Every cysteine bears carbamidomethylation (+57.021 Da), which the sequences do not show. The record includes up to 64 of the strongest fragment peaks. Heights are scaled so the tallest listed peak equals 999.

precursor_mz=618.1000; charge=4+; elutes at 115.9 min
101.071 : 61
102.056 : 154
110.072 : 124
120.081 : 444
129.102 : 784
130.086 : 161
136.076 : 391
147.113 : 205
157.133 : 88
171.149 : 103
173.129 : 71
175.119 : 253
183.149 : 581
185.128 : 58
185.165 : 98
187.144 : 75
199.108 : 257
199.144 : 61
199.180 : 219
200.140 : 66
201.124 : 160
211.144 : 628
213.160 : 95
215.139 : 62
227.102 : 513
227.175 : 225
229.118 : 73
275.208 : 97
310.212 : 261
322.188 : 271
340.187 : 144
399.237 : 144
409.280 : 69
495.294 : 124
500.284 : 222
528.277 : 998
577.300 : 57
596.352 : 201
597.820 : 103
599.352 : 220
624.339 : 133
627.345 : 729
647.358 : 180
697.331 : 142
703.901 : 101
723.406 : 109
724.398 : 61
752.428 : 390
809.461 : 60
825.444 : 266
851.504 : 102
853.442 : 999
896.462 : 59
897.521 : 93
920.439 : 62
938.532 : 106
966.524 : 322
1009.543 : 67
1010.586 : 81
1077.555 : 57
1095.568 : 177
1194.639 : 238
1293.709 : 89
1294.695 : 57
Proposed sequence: RIEEVPELPLVVEDKVEGYKK
ID confidence: 90%
Close rivals: -
Molecular formula: C112H185N27O35; Theoretical neutral mass: 2468.3526 Da; Taxon: Homo sapiens; Observed mass: 2468.371 Da; Order not fixed by the main ion series: R1-E3, G18-Y19
Marked peaks:
147.113 y1
275.208 y2
495.294 y4
624.339 y5
723.406 y6
851.504 y7
1095.568 y9
1194.639 y10
597.820 y10^2+
1293.709 y11
647.358 y11^2+
703.901 y12^2+
399.237 b3
528.277 b4
627.345 b5
724.398 b6
853.442 b7
966.524 b8
752.428 b13^2+
129.102 y1-18
130.086 y1-17
1077.555 y9-18
500.284 a4
599.352 a5
825.444 a7
938.532 a8
171.149 internal VV-28
183.149 internal LP-28
185.165 internal LV-28
199.108 internal PE-28
199.144 internal VV
201.124 internal EV-28
211.144 internal LP
213.160 internal LV
227.102 internal PE
229.118 internal EV
310.212 internal PLV
340.187 internal PEL
409.280 internal PLVV
102.056 immonium E
136.076 immonium Y

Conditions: Taxonomy: Homo sapiens. Sample details: strain: primary human umbilical vein endothelial cells (HUVEC); material: cells; extract: nuclear protein fraction; treatment: untreated control; method: Q Exactive, data-dependent label-free. These are HCD spectra.